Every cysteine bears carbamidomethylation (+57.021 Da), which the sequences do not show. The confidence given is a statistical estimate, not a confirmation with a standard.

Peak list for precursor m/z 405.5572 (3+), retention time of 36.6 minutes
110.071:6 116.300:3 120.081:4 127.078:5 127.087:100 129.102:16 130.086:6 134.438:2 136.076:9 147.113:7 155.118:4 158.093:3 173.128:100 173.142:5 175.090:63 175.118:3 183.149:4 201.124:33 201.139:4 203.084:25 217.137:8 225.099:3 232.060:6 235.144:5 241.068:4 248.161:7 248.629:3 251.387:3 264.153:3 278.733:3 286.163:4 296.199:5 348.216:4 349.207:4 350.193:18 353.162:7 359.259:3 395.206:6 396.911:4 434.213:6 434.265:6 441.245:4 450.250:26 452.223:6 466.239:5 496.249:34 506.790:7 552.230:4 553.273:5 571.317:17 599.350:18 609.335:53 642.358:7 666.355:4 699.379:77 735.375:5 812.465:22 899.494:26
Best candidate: AMLSLGAHSVTK, 0.99
Calculated mass: 1213.6489 Da; Intensity explained: 42%; Protein match: Serpin A9 (SERPINA9, Q86WD7); Residues: 80-91; Taxon: Homo sapiens
Assignments: immonium H = 110.071 | y1-H2O = 129.102 | y1-NH3 = 130.086 | y1 = 147.113 | a2 = 175.090 | b2 = 203.084 | y2 = 248.161 | y5(2+) = 286.163 | y7(2+) = 350.193 | int AHSV = 395.206 | y4 = 434.265 | y9-H2O(2+) = 441.245 | y9(2+) = 450.250 | y10(2+) = 506.790 | y5 = 571.317 | y6 = 642.358 | y7 = 699.379 | y8 = 812.465 | y9 = 899.494

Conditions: The sample was prepared from Homo sapiens. Acquired with HCD fragmentation.